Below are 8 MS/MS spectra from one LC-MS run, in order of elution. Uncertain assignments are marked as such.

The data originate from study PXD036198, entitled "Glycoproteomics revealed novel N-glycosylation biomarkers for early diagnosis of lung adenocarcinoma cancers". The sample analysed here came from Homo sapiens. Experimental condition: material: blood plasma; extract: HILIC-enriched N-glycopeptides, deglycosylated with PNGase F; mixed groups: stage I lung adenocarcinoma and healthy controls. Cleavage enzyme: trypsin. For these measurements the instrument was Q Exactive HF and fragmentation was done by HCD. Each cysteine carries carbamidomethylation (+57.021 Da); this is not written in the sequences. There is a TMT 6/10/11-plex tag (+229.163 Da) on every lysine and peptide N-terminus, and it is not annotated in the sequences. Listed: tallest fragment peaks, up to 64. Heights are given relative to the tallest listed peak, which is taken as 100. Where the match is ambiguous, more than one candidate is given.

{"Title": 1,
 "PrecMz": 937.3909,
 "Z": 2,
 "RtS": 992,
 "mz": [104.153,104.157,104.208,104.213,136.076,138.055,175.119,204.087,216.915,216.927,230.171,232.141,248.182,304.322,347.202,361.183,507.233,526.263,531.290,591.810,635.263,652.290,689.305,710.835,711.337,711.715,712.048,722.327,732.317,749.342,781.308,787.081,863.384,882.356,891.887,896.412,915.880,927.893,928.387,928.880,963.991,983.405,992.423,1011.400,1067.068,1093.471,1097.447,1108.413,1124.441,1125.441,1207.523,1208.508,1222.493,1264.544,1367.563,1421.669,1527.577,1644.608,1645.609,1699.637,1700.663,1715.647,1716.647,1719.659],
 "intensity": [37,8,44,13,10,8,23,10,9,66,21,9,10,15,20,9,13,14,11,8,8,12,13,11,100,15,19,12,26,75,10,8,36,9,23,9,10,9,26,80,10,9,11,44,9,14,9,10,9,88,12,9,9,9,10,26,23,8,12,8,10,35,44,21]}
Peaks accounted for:
175.119  y1+ +R
652.290  y5+
749.342  y6+ +P
863.384  y7+ +N
992.423  y8+ +E
1093.471  y9+ +T
1207.523  y10+ +N
1367.563  y11+ +C
1527.577  y12+ +C
635.263  y5-NH3+
732.317  y6-NH3+
136.076  immonium Y
230.171  tag ion
Proposed peptide: N[+0.9840]CCNTENPPGCYR at M+2
Estimated confidence: 0.80
Other contenders: NCCNTENPPGCYR at M+3, 0.10
A deamidated peptide is hard to tell from a heavier isotope of the unmodified one.

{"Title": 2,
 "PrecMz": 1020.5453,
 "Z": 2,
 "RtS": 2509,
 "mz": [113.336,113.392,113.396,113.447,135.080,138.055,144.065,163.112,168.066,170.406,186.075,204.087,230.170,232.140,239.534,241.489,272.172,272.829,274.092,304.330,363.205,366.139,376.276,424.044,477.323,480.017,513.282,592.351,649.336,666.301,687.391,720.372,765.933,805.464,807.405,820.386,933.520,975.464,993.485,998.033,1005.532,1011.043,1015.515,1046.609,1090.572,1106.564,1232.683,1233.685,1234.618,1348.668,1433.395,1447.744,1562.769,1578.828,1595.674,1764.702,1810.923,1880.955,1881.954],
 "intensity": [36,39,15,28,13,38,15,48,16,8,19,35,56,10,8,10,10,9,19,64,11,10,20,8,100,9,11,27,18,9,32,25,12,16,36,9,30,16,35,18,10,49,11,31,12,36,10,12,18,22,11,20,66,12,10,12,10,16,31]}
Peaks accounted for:
376.276  y1+ +K
477.323  y2+ +T
592.351  y3+ +D
805.464  y5+ +NV
933.520  y6+ +Q
1046.609  y7+ +I
1232.683  y8+ +W
1578.828  y12+
649.336  b5+
720.372  b6+ +A
807.405  b7+ +S
993.485  b8+ +W
1106.564  b9+ +I
1234.618  b10+ +Q
1348.668  b11+ +N
1447.744  b12+ +V
1562.769  b13+ +D
1011.043  p-H2O++
230.170  tag ion
1233.685  y8+ 13C
Proposed peptide: SGSSTASWIQNVDTK at M+1
Estimated confidence: 0.99

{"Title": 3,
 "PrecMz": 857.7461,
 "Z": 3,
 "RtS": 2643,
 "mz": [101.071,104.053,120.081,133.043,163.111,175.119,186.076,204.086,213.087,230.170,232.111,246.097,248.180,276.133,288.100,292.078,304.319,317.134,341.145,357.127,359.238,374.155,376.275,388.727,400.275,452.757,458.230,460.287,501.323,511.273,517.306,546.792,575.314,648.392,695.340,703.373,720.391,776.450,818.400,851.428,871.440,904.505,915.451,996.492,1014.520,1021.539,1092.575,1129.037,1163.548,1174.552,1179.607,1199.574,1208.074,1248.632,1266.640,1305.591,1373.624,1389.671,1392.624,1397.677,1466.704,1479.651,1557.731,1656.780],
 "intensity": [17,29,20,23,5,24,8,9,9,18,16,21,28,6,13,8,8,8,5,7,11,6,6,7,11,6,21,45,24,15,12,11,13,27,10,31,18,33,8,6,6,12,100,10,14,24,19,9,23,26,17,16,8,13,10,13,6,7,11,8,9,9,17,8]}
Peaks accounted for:
175.119  y1+ +R
359.238  y3+ +AI
460.287  y4+ +T
575.314  y5+ +D
703.373  y6+ +Q
818.400  y7+ +D
915.451  y8+ +P
458.230  y8++
1014.520  y9+ +V
1174.552  y10+ +C
1305.591  y11+ +M
1392.624  y12+ +S
1479.651  y13+ +S
400.275  b2+ +GL
501.323  b3+ +T
648.392  b4+ +F
776.450  b5+ +Q
904.505  b6+ +Q
213.087  internal-PD
276.133  internal-FQ
292.078  internal-MC
341.145  internal-PDQ
101.071  immonium Q
104.053  immonium M
120.081  immonium F
133.043  immonium C(cam)
230.170  tag ion
Proposed peptide: GLTFQQN[+0.9840]ASSMCVPDQDTAIR at M+2
Estimated confidence: 0.75
Other contenders: GLTFQQNASSMCVPDQDTAIR at M+3, 0.15
A deamidated peptide is hard to tell from a heavier isotope of the unmodified one.

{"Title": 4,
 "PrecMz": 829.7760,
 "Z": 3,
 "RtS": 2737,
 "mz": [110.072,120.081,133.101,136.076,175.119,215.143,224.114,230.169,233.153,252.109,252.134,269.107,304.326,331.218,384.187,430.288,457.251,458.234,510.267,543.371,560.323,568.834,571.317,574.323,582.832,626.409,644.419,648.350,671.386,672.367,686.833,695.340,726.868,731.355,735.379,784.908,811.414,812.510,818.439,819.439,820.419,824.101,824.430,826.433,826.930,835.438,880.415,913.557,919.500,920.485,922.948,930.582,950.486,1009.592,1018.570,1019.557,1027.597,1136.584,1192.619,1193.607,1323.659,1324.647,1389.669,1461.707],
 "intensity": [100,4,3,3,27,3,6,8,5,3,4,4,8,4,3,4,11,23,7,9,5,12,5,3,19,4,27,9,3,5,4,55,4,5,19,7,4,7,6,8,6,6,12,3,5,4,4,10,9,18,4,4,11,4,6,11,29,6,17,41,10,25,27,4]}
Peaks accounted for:
175.119  y1+ +R
458.234  y4+ +PAN[+0.9840]
571.317  y5+ +I
672.367  y6+ +T
819.439  y7+ +F
920.485  y8+ +T
1019.557  y9+ +V
331.218  b1+ +T
430.288  b2+ +V
543.371  b3+ +L
644.419  b4+ +T
812.510  b6+ +PA
913.557  b7+ +T
1027.597  b8+ +N
582.832  b9++ +H
648.350  b10++ +M
626.409  b4-H2O+
1009.592  b8-H2O+
574.323  b9-NH3++
224.114  internal-NH-CO
252.109  internal-NH
269.107  internal-HM
384.187  internal-PATN
110.072  immonium H
120.081  immonium F
230.169  tag ion
Proposed peptide: TVLTPATNHMGNVTFTIPAN[+0.9840]R at M+2
Estimated confidence: 0.90

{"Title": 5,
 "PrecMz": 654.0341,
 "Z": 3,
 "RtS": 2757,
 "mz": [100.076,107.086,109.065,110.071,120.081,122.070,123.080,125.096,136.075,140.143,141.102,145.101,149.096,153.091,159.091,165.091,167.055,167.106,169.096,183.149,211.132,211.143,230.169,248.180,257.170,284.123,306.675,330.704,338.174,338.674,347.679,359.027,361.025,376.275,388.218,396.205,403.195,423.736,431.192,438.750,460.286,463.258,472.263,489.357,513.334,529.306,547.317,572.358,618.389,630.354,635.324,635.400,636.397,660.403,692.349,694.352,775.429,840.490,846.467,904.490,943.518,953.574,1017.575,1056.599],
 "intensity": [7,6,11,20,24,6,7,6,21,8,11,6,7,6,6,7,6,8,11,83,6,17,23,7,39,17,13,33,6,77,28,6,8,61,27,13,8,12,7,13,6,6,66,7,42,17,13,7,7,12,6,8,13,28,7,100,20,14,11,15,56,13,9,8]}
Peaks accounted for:
376.275  y1+ +K
513.334  y2+ +H
257.170  y2++
660.403  y3+ +F
330.704  y3++
775.429  y4+ +D
388.218  y4++
846.467  y5+ +A
423.736  y5++
943.518  y6+ +P
472.263  y6++
1056.599  y7+ +L
692.349  b4+
463.258  y6-H2O++
284.123  internal-PAD
431.192  internal-PADF
110.071  immonium H
120.081  immonium F
230.169  tag ion
Proposed peptide: N[+0.9840]LSM[+15.9949]PLLPADFHK at M+2
Estimated confidence: 0.90

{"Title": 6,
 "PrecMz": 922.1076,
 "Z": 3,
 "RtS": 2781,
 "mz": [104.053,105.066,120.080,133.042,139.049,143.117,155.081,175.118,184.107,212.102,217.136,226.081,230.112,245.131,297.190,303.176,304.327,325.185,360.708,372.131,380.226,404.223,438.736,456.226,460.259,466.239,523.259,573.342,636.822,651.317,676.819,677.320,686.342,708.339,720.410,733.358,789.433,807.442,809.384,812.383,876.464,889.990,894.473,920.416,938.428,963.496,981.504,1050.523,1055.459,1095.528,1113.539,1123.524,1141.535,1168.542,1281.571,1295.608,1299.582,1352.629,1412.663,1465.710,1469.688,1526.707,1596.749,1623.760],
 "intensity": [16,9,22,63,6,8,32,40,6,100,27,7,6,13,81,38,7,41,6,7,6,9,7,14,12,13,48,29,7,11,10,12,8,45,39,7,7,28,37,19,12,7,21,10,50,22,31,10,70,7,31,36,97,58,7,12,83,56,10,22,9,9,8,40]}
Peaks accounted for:
175.118  y1+ +R
303.176  y2+ +Q
466.239  y3+ +Y
523.259  y4+ +G
651.317  y5+ +Q
708.339  y6+ +G
809.384  y7+ +T
938.428  y8+ +E
460.259  b2+ +TE
573.342  b3+ +L
720.410  b4+ +F
807.442  b5+ +S
894.473  b6+ +S
981.504  b7+ +S
1141.535  b8+ +C
1295.608  b10+ +PG
1352.629  b11+ +G
1465.710  b12+ +I
1596.749  b13+ +M
920.416  y8-H2O+
789.433  b5-H2O+
876.464  b6-H2O+
963.496  b7-H2O+
1123.524  b8-H2O+
1113.539  a8+
155.081  internal-PG
212.102  internal-PGG
217.136  internal-IM-CO
245.131  internal-IM
325.185  internal-PGGI
372.131  internal-CPGG
456.226  internal-PGGIM
104.053  immonium M
120.080  immonium F
133.042  immonium C(cam)
Proposed peptide: TELFSSSCPGGIMLN[+0.9840]ETGQGYQR at M+2
Estimated confidence: 0.75
Other contenders: TELFSSSCPGGIMLNETGQGYQR at M+3, 0.15
A deamidated peptide is hard to tell from a heavier isotope of the unmodified one.

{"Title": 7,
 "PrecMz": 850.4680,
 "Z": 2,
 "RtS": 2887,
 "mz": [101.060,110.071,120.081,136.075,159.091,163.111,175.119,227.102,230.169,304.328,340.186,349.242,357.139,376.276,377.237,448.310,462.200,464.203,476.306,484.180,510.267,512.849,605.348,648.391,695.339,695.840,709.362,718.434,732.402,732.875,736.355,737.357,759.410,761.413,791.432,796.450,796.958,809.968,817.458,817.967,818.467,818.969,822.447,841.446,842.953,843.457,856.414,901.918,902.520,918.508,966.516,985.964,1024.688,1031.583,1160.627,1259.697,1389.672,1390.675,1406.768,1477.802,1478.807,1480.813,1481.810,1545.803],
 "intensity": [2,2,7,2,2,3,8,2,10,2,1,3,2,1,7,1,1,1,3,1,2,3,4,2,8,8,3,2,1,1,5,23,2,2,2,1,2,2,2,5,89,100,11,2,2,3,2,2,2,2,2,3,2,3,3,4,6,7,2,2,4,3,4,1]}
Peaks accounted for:
175.119  y1+ +R
377.237  b1+ +F
476.306  b2+ +V
605.348  b3+ +E
718.434  b4+ +L
966.516  b6+ +TM[+15.9949]
817.458  y7-CH4SO+
918.508  y8-CH4SO+
1031.583  y9-CH4SO+
1160.627  y10-CH4SO+
1259.697  y11-CH4SO+
902.520  b6-CH4SO+
349.242  a1+
448.310  a2+
818.467  p-CH4SO++
120.081  immonium F
136.075  immonium Y
230.169  tag ion
818.969  p-CH4SO++ 13C
Proposed peptide: FVELTM[+15.9949]PYSVIR
Estimated confidence: 0.65

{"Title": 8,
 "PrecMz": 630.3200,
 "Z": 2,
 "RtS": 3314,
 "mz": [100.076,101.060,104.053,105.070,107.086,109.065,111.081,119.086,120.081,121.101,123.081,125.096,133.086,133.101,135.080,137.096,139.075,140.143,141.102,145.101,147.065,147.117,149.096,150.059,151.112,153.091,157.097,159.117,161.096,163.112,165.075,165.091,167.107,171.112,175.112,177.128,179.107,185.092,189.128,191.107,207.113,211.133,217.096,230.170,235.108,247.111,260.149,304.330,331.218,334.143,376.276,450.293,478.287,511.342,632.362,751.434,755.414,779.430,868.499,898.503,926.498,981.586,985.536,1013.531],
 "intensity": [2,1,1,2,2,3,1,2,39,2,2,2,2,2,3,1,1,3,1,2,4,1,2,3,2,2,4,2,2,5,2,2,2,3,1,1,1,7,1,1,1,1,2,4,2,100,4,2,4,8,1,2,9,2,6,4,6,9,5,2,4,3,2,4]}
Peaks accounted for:
150.059  y1+ +M
247.111  y2+ +P
334.143  y3+ +S
331.218  b1+ +T
478.287  b2+ +F
632.362  b4+ +PG
779.430  b5+ +F
926.498  b6+ +F
1013.531  b7+ +S
450.293  a2+
751.434  a5+
898.503  a6+
985.536  a7+
157.097  internal-SP-CO
185.092  internal-SP
207.113  internal-FS-CO
217.096  internal-FS-H2O
235.108  internal-FS
104.053  immonium M
120.081  immonium F
230.170  tag ion
Proposed peptide: TFPGFFSPM
Estimated confidence: 0.99